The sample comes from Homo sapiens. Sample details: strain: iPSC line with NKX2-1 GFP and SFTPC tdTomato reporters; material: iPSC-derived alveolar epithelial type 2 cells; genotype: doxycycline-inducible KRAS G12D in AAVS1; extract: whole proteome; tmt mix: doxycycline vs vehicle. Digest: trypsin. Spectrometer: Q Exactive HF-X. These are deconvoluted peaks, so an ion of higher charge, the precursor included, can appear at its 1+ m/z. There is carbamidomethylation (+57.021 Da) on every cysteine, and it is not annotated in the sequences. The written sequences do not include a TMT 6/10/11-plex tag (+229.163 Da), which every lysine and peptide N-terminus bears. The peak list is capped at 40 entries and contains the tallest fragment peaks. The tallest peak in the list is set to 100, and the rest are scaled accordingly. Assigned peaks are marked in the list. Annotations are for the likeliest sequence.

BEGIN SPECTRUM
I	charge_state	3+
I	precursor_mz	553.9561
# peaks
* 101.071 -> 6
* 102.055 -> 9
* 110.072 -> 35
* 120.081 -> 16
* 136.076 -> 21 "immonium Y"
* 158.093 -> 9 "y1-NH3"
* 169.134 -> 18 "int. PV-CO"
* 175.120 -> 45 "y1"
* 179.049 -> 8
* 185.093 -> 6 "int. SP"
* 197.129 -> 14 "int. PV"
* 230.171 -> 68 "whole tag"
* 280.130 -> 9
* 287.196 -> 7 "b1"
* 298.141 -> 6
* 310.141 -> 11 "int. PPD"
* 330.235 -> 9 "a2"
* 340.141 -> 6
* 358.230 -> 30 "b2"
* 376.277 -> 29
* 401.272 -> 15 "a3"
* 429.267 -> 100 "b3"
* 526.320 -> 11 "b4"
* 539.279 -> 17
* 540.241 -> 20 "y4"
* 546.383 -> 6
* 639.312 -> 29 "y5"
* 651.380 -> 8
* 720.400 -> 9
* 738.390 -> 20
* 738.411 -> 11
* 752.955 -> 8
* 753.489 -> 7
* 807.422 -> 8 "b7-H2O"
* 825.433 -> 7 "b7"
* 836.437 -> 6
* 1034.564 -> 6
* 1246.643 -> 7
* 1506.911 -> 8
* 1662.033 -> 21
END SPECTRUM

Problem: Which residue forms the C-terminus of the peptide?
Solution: Arginine, i.e. R.

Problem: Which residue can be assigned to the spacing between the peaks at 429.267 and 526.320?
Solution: A gap of 97.053 fits proline (P), residue mass 97.053.

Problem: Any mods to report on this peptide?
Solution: None to report.

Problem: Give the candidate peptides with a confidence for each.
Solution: GAAPPDSPVVYSDR (confidence 99%)